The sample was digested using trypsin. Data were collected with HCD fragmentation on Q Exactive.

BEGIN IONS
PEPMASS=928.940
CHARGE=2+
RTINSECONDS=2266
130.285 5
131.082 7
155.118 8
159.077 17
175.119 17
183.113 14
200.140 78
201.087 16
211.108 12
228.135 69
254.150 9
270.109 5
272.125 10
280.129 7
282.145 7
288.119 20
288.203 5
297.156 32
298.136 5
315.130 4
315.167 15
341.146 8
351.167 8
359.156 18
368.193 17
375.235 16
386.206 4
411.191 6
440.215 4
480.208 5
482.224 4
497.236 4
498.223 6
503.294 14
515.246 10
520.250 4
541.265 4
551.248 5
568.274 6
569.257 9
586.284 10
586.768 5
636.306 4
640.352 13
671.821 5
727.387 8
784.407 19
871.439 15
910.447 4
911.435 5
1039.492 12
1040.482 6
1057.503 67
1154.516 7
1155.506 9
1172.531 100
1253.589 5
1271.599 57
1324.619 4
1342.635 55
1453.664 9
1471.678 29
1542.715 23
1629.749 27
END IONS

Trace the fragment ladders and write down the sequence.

The precursor at m/z 928.940 with charge 2+ has a neutral mass of 1855.865 Da.

y fragments, read from the C-terminus, starting with one water and one proton (19.018):
y1 175.119: +156.101 = R
y2 288.203: +113.084 = L/I
y3 375.235: +87.032 = S
y4 503.294: +128.059 = Q
y5 640.352: +137.058 = H
y6 727.387: +87.035 = S
y7 784.407: +57.020 = G
y8 871.439: +87.032 = S
y? 1057.503: +186.064 = tentatively W, or A + D, or E + G, order unknown
y? 1172.531: +115.028 = D
y? 1271.599: +99.068 = V
y? 1342.635: +71.036 = A
y? 1471.678: +129.043 = E
y? 1542.715: +71.037 = A
y? 1629.749: +87.034 = S
What remains between the final y ion and the whole peptide (MH+)? 227.12 = tentatively A + R, or L/I + N, or Q + V, order unknown

Reading the b ions from the N-terminus, with a proton (1.007) as the start:
b2 228.135: +227.128 = tentatively A + R, or L/I + N, or Q + V, order unknown
b3 315.167: +87.032 = S
b4 386.206: +71.039 = A
b5 515.246: +129.040 = E
b6 586.284: +71.038 = A

These singly charged ions give only part of the sequence: {227.128}SAEAVD{186.064}SGSHQSLR. L stands for leucine or isoleucine, which have the same mass.

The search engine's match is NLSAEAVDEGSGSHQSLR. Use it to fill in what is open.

The gap of 227.128 is NL, calculated 227.127.
The gap of 186.064 is EG, calculated 186.064.
Peptide mass: 1855.866 Da (calculated).

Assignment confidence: 99%
Matched peaks:
1172.531 y_11
200.140 a_2
228.135 b_2
1057.503 y_10
1271.599 y_12
1342.635 y_13
297.156 b_3-H2O
1471.678 y_14
1629.749 y_16
1542.715 y_15
288.119 internal-SAE
784.407 y_7
359.156 internal-SAEA
159.077 internal-SA
368.193 b_4-H2O
175.119 y_1
201.087 internal-AE
375.235 y_3
315.167 b_3
871.439 y_8
503.294 y_4
640.352 y_5
1039.492 y_10-H2O
211.108 b_2-NH3
515.246 b_5
586.284 b_6
272.125 internal-AEA
569.257 b_6-NH3
1155.506 y_11-NH3
1453.664 y_14-H2O
727.387 y_6
131.082 internal-SA-CO
1154.516 y_11-H2O
498.223 b_5-NH3
568.274 b_6-H2O
1040.482 y_10-NH3
288.203 y_2
911.435 y_9-NH3
298.136 b_3-NH3
671.821 y_13++
1253.589 y_12-H2O
270.109 internal-SAE-H2O
586.768 y_11++
386.206 b_4
1324.619 y_13-H2O
636.306 y_12++
910.447 y_9-H2O
497.236 b_5-H2O
520.250 y_10-H2O++